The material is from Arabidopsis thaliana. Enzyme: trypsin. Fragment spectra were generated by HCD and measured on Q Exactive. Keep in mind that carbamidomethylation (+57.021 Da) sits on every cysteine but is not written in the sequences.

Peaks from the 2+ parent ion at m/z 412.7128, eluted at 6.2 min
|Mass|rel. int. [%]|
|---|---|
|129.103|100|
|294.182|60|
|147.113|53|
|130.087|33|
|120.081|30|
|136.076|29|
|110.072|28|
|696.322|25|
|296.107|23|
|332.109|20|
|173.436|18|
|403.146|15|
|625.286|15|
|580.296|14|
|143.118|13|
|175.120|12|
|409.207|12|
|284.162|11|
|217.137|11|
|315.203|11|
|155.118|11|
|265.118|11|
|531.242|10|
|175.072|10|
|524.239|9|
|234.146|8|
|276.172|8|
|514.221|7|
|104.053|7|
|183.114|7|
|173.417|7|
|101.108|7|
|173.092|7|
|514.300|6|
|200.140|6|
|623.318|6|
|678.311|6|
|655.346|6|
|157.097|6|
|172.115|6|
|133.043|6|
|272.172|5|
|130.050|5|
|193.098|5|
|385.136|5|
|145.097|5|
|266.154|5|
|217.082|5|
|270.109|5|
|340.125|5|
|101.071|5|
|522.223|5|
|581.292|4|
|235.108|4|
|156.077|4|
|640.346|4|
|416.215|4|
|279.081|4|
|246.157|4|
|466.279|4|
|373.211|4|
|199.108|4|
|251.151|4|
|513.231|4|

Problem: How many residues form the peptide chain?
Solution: Its length is 7 residues.

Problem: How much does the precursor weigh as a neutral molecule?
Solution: Neutral mass: 823.411 Da; formula: (m/z − 1.00728) × 2.

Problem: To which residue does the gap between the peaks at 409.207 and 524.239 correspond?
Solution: With a residue mass of 115.027, aspartate (D) matches the gap of 115.032.

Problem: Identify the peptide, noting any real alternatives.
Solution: KATDDFK
How sure: near certain, 99%

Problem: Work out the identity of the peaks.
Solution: 129.103 = y1-H2O; 294.182 = y2; 147.113 = y1; 130.087 = y1-NH3; 120.081 = imm(F); 696.322 = y6; 332.109 = int(TDD); 403.146 = int(ATDD); 625.286 = y5; 409.207 = y3; 284.162 = b3-NH3; 531.242 = b5; 524.239 = y4; 276.172 = y2-H2O; 514.221 = b5-NH3; 183.114 = b2-NH3; 101.108 = a1; 200.140 = b2; 678.311 = b6; 416.215 = b4; 513.231 = b5-H2O

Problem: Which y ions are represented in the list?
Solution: y1, y2, y3, y4, y5 and y6.